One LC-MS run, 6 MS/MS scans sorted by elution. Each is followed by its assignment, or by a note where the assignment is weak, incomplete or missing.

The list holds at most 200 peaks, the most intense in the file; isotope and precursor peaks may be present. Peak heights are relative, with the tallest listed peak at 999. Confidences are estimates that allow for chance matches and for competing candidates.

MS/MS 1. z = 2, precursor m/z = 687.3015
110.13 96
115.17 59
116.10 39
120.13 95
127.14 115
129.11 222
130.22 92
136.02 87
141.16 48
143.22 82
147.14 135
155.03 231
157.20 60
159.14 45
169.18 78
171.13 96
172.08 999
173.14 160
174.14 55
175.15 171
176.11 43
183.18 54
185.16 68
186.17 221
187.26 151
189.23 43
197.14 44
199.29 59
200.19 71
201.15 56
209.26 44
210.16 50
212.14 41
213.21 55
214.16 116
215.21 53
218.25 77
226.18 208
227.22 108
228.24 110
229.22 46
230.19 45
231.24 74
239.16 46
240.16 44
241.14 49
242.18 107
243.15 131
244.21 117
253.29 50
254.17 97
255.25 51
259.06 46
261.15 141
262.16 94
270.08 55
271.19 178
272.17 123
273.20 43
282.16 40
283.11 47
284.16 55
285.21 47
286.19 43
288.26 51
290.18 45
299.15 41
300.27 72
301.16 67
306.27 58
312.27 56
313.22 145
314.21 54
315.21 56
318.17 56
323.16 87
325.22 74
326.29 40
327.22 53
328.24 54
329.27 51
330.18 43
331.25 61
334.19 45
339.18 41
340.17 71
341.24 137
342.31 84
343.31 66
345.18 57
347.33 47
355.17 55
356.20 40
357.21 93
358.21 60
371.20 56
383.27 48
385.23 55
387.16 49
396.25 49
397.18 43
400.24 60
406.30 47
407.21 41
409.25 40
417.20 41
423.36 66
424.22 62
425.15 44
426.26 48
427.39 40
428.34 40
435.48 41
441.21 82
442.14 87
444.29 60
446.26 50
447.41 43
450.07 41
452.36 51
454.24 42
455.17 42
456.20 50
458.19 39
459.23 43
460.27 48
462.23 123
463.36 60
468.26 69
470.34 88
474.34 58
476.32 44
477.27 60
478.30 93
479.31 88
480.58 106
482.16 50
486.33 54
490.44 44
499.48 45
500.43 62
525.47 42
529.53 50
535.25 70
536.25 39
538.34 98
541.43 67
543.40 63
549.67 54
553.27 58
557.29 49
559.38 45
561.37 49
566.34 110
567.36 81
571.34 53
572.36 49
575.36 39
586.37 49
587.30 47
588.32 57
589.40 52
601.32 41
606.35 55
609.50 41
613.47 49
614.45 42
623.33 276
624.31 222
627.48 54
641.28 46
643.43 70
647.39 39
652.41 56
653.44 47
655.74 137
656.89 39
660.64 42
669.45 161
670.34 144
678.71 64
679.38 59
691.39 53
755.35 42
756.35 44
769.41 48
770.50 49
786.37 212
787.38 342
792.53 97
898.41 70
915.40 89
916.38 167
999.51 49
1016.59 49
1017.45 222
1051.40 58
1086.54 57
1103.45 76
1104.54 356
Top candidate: GNVSTEYGSW[Dioxidation]NK, probability 90%
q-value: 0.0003 | Order taken from the database: G1-N2, S4-T5, S9-W10
Marked peaks: b2 = 172.08, y5 = 623.33, b2-NH3 = 155.03, y1-H2O = 129.11, y6 = 786.37, b3 = 271.19, y2 = 261.15, b4-NH3 = 341.24, y1 = 147.14, a3 or y2-H2O = 243.15, y3-NH3 = 462.23, y4 = 566.34, b3-NH3 = 254.17, y7 = 915.40, b5-NH3 = 442.14, imm(Y) = 136.02, b5-H2O = 441.21, y9 = 1103.45, b4-H2O = 340.17, b6 = 588.32, b5 = 459.23

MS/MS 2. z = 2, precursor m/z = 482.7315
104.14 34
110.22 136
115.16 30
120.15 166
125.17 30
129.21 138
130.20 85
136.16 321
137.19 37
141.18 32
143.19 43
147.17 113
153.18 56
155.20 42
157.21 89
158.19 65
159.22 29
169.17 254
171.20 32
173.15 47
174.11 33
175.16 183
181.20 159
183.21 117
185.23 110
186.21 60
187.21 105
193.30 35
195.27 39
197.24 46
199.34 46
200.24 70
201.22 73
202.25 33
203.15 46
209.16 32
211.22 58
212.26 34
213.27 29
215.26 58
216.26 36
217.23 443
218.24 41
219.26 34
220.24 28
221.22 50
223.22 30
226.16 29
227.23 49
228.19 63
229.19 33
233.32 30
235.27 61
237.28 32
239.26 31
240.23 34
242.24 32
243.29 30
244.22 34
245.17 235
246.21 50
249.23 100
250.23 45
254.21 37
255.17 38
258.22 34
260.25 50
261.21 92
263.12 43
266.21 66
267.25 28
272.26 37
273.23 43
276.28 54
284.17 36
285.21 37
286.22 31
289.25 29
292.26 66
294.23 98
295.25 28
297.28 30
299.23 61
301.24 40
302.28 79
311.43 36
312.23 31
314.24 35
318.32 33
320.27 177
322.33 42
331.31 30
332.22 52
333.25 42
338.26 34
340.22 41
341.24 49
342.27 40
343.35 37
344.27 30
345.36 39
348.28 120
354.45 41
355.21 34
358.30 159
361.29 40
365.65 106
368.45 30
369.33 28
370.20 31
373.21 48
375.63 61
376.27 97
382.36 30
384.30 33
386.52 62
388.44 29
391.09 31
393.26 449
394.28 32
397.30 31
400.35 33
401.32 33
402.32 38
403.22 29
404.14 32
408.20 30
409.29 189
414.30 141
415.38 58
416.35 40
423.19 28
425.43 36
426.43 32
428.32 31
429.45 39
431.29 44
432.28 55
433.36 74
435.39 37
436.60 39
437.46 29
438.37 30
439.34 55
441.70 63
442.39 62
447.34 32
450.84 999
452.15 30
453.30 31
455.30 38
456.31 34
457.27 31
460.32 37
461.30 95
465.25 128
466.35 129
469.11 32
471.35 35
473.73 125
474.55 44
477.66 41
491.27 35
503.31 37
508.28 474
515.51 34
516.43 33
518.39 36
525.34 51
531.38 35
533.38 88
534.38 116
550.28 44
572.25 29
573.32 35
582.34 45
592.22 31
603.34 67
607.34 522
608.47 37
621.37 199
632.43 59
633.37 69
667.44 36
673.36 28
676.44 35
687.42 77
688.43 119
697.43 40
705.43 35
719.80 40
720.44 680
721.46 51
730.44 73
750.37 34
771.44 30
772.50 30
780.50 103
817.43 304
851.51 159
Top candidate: M[Oxidation]PIVDW[Dioxidation]R, probability 90%
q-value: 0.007 | Order taken from the database: none
Marked peaks: y5 = 720.44, y4 = 607.34, y3 = 508.28, y2 = 393.26, a2 = 217.23, y6 = 817.43, b2 = 245.17, y6++ = 409.29, y1 = 175.16, a1 = 120.15, b3 = 358.30, precursor-H2O++ = 473.73, y2-NH3 = 376.27, y1-H2O = 157.21, b4-H2O = 439.34, y5 isotope = 721.46, b3-H2O = 340.22, y4 isotope = 608.47, y2 isotope = 394.28

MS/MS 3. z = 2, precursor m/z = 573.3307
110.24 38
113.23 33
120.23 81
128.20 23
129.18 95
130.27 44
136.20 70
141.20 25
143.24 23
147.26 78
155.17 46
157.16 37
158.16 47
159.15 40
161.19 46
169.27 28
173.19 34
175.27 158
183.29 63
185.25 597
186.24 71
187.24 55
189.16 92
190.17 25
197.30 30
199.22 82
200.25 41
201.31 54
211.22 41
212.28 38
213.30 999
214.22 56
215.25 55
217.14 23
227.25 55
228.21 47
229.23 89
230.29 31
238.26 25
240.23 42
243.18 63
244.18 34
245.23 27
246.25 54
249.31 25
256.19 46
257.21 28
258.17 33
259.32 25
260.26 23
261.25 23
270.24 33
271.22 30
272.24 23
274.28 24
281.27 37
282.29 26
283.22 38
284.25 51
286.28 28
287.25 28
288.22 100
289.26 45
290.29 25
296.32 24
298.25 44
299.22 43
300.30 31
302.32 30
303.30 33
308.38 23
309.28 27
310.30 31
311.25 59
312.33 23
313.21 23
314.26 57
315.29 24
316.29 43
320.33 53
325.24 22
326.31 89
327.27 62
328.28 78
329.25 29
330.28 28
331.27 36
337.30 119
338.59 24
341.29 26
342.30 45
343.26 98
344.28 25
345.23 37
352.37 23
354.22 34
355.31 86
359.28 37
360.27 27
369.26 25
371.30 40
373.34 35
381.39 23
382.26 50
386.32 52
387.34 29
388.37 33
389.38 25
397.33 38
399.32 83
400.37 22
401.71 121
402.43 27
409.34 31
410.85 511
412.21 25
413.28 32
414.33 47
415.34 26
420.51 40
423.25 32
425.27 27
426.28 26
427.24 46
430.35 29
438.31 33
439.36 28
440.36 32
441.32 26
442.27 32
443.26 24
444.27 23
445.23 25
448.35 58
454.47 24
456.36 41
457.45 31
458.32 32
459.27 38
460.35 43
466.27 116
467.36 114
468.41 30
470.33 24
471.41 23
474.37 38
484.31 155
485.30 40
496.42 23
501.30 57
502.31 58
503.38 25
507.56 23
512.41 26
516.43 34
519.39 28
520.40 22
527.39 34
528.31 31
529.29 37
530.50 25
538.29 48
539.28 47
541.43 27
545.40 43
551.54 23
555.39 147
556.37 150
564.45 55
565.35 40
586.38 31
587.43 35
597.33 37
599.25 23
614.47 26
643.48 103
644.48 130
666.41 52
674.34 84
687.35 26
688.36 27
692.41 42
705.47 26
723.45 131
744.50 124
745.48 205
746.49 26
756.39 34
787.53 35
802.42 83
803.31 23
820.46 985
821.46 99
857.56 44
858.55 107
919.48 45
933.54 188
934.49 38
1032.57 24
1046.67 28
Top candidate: VLLPGTVEW[Trp->Kynurenin]K, probability 90%
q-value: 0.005 | Order taken from the database: T6-V7
Marked peaks: b2 = 213.30, y7 = 820.46, a2 = 185.25, y7++ = 410.85, y8 = 933.54, y6 = 723.45, y2 = 337.30, y3 = 466.27, y7 isotope = 821.46, y1-H2O = 129.18, b3 = 326.31, y7-H2O = 802.42, y1 = 147.26, y5 = 666.41, y8 isotope = 934.49, y9 = 1046.67, y7-H2O isotope = 803.31

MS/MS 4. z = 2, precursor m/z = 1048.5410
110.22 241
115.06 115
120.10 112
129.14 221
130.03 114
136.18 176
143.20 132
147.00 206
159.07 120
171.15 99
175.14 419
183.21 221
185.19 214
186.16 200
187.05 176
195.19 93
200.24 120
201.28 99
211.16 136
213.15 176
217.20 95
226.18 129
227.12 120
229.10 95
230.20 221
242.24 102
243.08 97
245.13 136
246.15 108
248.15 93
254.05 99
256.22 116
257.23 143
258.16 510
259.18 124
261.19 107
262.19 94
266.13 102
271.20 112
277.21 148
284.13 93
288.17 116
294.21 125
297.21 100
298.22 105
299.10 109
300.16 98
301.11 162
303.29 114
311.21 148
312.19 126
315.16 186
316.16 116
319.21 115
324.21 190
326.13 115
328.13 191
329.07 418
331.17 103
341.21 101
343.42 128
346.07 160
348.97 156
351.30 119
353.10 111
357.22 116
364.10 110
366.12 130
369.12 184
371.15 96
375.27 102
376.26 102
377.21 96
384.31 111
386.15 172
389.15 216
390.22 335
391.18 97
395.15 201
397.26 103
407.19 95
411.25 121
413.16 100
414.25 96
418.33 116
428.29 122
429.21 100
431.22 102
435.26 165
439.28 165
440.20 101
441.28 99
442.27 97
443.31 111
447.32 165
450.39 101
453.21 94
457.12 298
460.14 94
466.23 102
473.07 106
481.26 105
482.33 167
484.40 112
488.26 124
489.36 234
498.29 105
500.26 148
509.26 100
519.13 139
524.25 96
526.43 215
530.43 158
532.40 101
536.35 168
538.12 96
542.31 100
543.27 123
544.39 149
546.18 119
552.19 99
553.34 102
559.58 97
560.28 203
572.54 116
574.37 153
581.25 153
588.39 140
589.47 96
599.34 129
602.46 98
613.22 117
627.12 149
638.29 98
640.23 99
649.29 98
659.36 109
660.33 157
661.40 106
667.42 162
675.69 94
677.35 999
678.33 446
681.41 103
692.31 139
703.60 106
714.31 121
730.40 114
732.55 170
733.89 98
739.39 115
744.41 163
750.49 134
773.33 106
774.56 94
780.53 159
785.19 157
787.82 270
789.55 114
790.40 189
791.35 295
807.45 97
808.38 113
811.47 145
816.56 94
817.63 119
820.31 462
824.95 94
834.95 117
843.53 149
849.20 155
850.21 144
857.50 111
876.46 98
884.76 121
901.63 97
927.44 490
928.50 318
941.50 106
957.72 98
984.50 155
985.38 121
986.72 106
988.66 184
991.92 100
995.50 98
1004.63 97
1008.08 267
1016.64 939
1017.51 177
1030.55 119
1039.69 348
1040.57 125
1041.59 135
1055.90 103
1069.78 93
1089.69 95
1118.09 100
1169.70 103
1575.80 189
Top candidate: AADAQPLLM[Oxidation]QIHLPANYGR isolated at M+1, probability 98%
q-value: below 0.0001 | Order taken from the database: A1-D3, P6-L7, L8-Q10, I11-H12, P14-A15, Y17-G18
Marked peaks: y6 = 677.35, b3 = 258.16, y8 or b9 = 927.44, y14++ = 820.31, y6 isotope = 678.33, y1 = 175.14, b4 = 329.07, b5 = 457.12, y3 = 395.15, y7 = 790.40, b5-H2O = 439.28, a4 = 301.11, b7 = 667.42, y6-NH3 = 660.33, b4-H2O = 311.21, y9 = 1040.57, a2 = 115.06, y6-H2O = 659.36, y7-NH3 = 773.33, y4 = 509.26, b7-H2O = 649.29

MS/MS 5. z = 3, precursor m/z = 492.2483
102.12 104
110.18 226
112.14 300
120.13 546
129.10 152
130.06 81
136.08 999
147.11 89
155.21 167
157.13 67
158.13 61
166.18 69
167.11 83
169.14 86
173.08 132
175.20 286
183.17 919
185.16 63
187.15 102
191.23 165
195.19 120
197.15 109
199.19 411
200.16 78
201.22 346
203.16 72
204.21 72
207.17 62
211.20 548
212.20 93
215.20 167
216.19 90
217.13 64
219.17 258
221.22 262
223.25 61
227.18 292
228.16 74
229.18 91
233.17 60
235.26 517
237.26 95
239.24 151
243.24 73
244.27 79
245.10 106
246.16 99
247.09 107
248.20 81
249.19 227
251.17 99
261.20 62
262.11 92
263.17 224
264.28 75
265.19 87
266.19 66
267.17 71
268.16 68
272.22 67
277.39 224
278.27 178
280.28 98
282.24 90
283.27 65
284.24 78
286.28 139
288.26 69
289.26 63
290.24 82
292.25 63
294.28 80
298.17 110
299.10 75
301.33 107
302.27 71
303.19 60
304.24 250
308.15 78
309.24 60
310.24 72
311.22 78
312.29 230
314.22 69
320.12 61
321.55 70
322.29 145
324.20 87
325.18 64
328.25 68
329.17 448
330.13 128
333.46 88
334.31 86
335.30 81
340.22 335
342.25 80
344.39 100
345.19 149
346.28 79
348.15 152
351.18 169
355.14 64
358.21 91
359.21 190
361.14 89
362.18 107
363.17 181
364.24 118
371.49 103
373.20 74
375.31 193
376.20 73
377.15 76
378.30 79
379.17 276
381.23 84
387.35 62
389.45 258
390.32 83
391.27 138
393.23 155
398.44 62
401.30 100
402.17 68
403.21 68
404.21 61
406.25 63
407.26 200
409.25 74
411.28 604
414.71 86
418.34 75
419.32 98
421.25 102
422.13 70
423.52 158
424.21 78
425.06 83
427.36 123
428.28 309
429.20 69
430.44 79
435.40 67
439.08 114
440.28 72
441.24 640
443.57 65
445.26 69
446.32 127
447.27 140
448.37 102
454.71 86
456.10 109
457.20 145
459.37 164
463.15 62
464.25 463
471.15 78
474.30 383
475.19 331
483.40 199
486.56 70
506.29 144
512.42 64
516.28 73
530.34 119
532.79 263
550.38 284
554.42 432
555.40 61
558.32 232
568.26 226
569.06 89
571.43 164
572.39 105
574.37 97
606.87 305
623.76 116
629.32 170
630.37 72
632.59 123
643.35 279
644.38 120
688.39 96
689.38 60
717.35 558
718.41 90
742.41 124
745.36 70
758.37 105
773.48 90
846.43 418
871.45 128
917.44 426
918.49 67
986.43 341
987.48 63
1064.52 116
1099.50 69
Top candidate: [Delta:H(2)C(2)]-LAEAFAEYLHER, probability 85%
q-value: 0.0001 | Order taken from the database: L1-A2
Marked peaks: imm(Y) = 136.08, a2 = 183.17, y3 = 441.24, b4 = 411.28, y5 = 717.35, b2 = 211.20, imm(F) = 120.13, y4 = 554.42, y7 = 917.44, y6 = 846.43, b3 = 340.22, a1 = 112.14, y1 = 175.20, y8++ = 532.79, y2 = 304.24, b5 = 558.32, imm(H) = 110.18, b6 = 629.32, y7++ = 459.37, b4-H2O = 393.23, y8 = 1064.52, b7 = 758.37, y5 isotope = 718.41, b6 isotope = 630.37, y1-H2O = 157.13, y7 isotope = 918.49, y4 isotope = 555.40

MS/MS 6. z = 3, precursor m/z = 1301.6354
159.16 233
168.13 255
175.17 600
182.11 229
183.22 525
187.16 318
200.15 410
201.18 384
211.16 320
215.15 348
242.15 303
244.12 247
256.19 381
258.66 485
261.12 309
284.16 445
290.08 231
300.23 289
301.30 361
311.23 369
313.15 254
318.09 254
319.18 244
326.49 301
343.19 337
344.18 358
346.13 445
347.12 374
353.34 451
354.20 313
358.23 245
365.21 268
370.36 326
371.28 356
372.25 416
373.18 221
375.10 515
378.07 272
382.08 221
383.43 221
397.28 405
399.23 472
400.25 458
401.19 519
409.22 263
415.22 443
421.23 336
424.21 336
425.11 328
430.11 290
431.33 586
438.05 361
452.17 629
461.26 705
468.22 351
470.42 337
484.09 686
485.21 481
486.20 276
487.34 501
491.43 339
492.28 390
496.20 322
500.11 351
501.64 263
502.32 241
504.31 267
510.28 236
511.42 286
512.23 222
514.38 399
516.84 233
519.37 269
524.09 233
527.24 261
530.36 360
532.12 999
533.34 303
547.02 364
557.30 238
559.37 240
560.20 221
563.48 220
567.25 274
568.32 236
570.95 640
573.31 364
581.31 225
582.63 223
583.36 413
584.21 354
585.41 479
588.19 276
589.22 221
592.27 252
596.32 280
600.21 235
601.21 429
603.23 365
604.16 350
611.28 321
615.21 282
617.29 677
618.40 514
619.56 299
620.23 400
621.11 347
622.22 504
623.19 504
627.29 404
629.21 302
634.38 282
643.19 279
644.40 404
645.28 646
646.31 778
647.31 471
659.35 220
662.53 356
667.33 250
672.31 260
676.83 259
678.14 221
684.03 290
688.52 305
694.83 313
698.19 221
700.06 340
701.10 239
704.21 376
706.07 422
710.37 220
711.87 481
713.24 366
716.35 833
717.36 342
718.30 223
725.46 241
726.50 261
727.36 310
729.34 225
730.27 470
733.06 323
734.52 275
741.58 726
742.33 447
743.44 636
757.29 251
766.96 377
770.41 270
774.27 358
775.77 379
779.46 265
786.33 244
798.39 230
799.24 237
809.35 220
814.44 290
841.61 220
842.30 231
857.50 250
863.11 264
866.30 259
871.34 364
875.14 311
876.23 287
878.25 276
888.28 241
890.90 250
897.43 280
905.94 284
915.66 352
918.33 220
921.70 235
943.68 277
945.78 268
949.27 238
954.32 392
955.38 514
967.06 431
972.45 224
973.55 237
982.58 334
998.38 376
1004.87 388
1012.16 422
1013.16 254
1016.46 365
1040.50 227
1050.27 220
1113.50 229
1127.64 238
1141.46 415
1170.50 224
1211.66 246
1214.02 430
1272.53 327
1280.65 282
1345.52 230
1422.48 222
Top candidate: AQIEEAM[Oxidation]GGLPVEAWFDDFDIQPLASASIAQVHTAR isolated at M+3, probability 45%
Marked peaks: y4 = 484.09, y1 = 175.17, y5 = 583.36, b2 = 200.15, b10 = 1016.46, y9 = 982.58, b3 = 313.15, y12 = 1211.66, imm(W) = 159.16, b11 = 1113.50, b2-H2O = 182.11

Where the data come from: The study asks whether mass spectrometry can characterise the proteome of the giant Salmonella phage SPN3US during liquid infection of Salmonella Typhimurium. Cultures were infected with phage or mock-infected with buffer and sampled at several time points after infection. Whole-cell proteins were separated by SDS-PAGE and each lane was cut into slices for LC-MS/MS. The protease used was trypsin. Data acquired on Orbitrap Fusion Lumos. MS2 resolution: low (0.5 m/z tolerance).